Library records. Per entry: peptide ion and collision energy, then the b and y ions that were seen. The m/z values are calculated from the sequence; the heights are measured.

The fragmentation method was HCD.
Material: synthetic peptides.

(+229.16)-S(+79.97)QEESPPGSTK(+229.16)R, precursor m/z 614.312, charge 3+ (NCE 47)
MZ=175.119 int=91 label=y1+
MZ=266.692 int=7 label=y2++
MZ=360.732 int=4 label=y4++
MZ=397.169 int=21 label=b1+
MZ=437.769 int=43 label=y6++
MZ=486.295 int=100 label=y7++
MZ=525.227 int=4 label=b2+
MZ=529.811 int=45 label=y8++
MZ=532.377 int=8 label=y2+
MZ=594.333 int=10 label=y9++
MZ=633.424 int=4 label=y3+
MZ=654.270 int=22 label=b3+
MZ=658.854 int=6 label=y10++
MZ=777.478 int=21 label=y5+
MZ=783.312 int=11 label=b4+
MZ=870.344 int=4 label=b5+
MZ=874.531 int=71 label=y6+
MZ=971.584 int=46 label=y7+
MZ=1058.616 int=17 label=y8+
MZ=1187.658 int=5 label=y9+

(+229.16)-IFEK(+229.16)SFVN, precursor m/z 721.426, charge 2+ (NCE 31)
MZ=343.254 int=42 label=b1+
MZ=488.815 int=20 label=b4++
MZ=490.323 int=13 label=b2+
MZ=532.331 int=24 label=b5++
MZ=605.865 int=100 label=b6++
MZ=619.365 int=20 label=b3+
MZ=655.400 int=97 label=b7++
MZ=823.488 int=21 label=y5+
MZ=952.530 int=12 label=y6+
MZ=976.623 int=2 label=b4+
MZ=1099.599 int=53 label=y7+
MZ=1210.724 int=2 label=b6+

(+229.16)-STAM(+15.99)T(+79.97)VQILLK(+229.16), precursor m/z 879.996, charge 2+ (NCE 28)
MZ=317.202 int=20 label=b1+
MZ=376.276 int=100 label=y1+
MZ=418.250 int=20 label=b2+
MZ=489.287 int=25 label=b3+
MZ=489.360 int=48 label=y2+
MZ=602.444 int=51 label=y3+
MZ=636.322 int=17 label=b4+
MZ=715.528 int=35 label=y4+
MZ=843.586 int=62 label=y5+
MZ=942.655 int=67 label=y6+
MZ=1044.463 int=17 label=b7+
MZ=1157.547 int=13 label=b8+
MZ=1270.632 int=10 label=b9+
MZ=1341.741 int=5 label=y9+
MZ=1383.716 int=11 label=b10+

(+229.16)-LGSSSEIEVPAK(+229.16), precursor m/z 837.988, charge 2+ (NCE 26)
MZ=343.254 int=14 label=b1+
MZ=376.276 int=16 label=y1+
MZ=400.276 int=5 label=b2+
MZ=447.313 int=2 label=y2+
MZ=487.308 int=4 label=b3+
MZ=544.366 int=100 label=y3+
MZ=574.340 int=5 label=b4+
MZ=643.434 int=23 label=y4+
MZ=661.372 int=5 label=b5+
MZ=772.477 int=13 label=y5+
MZ=790.414 int=17 label=b6+
MZ=885.561 int=12 label=y6+
MZ=903.498 int=15 label=b7+
MZ=1014.603 int=4 label=y7+
MZ=1032.541 int=35 label=b8+
MZ=1101.635 int=5 label=y8+
MZ=1131.609 int=62 label=b9+
MZ=1188.667 int=4 label=y9+
MZ=1275.699 int=2 label=y10+
MZ=1332.721 int=14 label=y11+

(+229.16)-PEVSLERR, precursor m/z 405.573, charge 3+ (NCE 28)
MZ=166.114 int=100 label=y2++
MZ=175.119 int=34 label=y1+
MZ=230.635 int=4 label=y3++
MZ=287.177 int=7 label=y4++
MZ=327.223 int=1 label=b1+
MZ=330.693 int=10 label=y5++
MZ=380.227 int=80 label=y6++
MZ=456.266 int=72 label=b2+
MZ=460.263 int=8 label=y3+
MZ=520.801 int=31 label=b7++
MZ=555.334 int=20 label=b3+
MZ=573.347 int=3 label=y4+
MZ=642.366 int=14 label=b4+
MZ=660.379 int=4 label=y5+
MZ=755.450 int=3 label=b5+
MZ=884.493 int=15 label=b6+

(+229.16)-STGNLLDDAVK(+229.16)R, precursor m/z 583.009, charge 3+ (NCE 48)
MZ=175.119 int=100 label=y1+
MZ=266.692 int=3 label=y2++
MZ=316.226 int=3 label=y3++
MZ=317.202 int=32 label=b1+
MZ=351.745 int=52 label=y4++
MZ=409.258 int=18 label=y5++
MZ=418.250 int=16 label=b2+
MZ=466.772 int=1 label=y6++
MZ=475.271 int=29 label=b3+
MZ=523.314 int=2 label=y7++
MZ=532.377 int=4 label=y2+
MZ=579.856 int=1 label=y8++
MZ=589.314 int=90 label=b4+
MZ=631.445 int=2 label=y3+
MZ=665.388 int=1 label=y10++
MZ=815.482 int=3 label=b6+
MZ=817.509 int=6 label=y5+
MZ=930.509 int=4 label=b7+
MZ=932.536 int=5 label=y6+
MZ=1045.536 int=7 label=b8+
MZ=1116.573 int=2 label=b9+

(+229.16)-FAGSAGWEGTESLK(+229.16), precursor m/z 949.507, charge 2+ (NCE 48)
MZ=376.276 int=53 label=y1+
MZ=377.239 int=100 label=b1+
MZ=448.276 int=45 label=b2+
MZ=489.360 int=12 label=y2+
MZ=505.297 int=40 label=b3+
MZ=576.392 int=14 label=y3+
MZ=592.329 int=43 label=b4+
MZ=663.366 int=20 label=b5+
MZ=705.434 int=3 label=y4+
MZ=720.388 int=28 label=b6+
MZ=806.482 int=1 label=y5+
MZ=863.504 int=4 label=y6+
MZ=906.467 int=5 label=b7+
MZ=992.546 int=1 label=y7+
MZ=1035.510 int=3 label=b8+
MZ=1092.531 int=2 label=b9+

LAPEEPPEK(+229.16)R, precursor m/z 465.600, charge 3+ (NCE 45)
MZ=175.119 int=42 label=y1+
MZ=185.128 int=9 label=b2+
MZ=266.692 int=33 label=y2++
MZ=331.213 int=2 label=y3++
MZ=379.740 int=22 label=y4++
MZ=428.266 int=100 label=y5++
MZ=492.787 int=7 label=y6++
MZ=532.377 int=8 label=y2+
MZ=557.309 int=12 label=y7++
MZ=605.835 int=3 label=y8++
MZ=661.419 int=3 label=y3+
MZ=758.472 int=17 label=y4+
MZ=855.525 int=17 label=y5+
MZ=1113.610 int=2 label=y7+

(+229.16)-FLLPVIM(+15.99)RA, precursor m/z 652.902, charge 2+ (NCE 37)
MZ=246.156 int=9 label=y2+
MZ=377.239 int=53 label=b1+
MZ=490.323 int=60 label=b2+
MZ=603.407 int=100 label=b3+
MZ=608.378 int=5 label=b8++
MZ=700.460 int=3 label=b4+
MZ=702.397 int=11 label=y6+
MZ=799.528 int=40 label=b5+
MZ=815.481 int=3 label=y7+
MZ=912.612 int=12 label=b6+
MZ=928.565 int=3 label=y8+

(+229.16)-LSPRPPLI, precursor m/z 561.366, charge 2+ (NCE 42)
MZ=132.102 int=2 label=y1+
MZ=245.186 int=6 label=y2+
MZ=342.239 int=33 label=y3+
MZ=343.254 int=38 label=b1+
MZ=390.750 int=4 label=b5++
MZ=430.286 int=74 label=b2+
MZ=439.292 int=100 label=y4+
MZ=495.819 int=4 label=b7++
MZ=595.393 int=2 label=y5+
MZ=683.440 int=7 label=b4+
MZ=692.445 int=16 label=y6+
MZ=779.477 int=28 label=y7+

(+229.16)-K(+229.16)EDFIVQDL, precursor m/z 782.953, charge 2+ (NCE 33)
MZ=132.102 int=9 label=y1+
MZ=247.129 int=6 label=y2+
MZ=375.187 int=13 label=y3+
MZ=474.256 int=3 label=y4+
MZ=489.787 int=44 label=b4++
MZ=546.329 int=100 label=b5++
MZ=587.428 int=3 label=b1+
MZ=595.863 int=91 label=b6++
MZ=659.892 int=59 label=b7++
MZ=716.471 int=2 label=b2+
MZ=717.406 int=88 label=b8++
MZ=831.498 int=10 label=b3+
MZ=978.566 int=8 label=b4+
MZ=1091.650 int=14 label=b5+
MZ=1190.719 int=13 label=b6+
MZ=1318.777 int=1 label=b7+

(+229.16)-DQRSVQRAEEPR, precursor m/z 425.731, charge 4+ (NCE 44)
MZ=175.119 int=43 label=y1+
MZ=272.172 int=100 label=y2+
MZ=315.182 int=8 label=b3++
MZ=345.197 int=90 label=b1+
MZ=358.698 int=7 label=b4++
MZ=367.211 int=3 label=b7+++
MZ=379.201 int=2 label=y6++
MZ=401.214 int=6 label=y3+
MZ=408.232 int=5 label=b5++
MZ=433.904 int=3 label=b9+++
MZ=443.230 int=3 label=y7++
MZ=452.576 int=7 label=y11+++
MZ=472.262 int=9 label=b6++
MZ=473.256 int=6 label=b2+
MZ=492.765 int=3 label=y8++
MZ=530.257 int=7 label=y4+
MZ=536.281 int=7 label=y9++
MZ=601.294 int=9 label=y5+

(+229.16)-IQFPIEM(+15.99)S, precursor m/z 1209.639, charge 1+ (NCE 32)
MZ=253.085 int=1 label=y2+
MZ=343.254 int=28 label=b1+
MZ=382.128 int=3 label=y3+
MZ=471.313 int=89 label=b2+
MZ=592.265 int=18 label=y5+
MZ=618.381 int=100 label=b3+
MZ=715.434 int=11 label=b4+
MZ=739.333 int=6 label=y6+
MZ=828.518 int=26 label=b5+
MZ=867.392 int=1 label=y7+
MZ=957.561 int=42 label=b6+
MZ=1104.596 int=5 label=b7+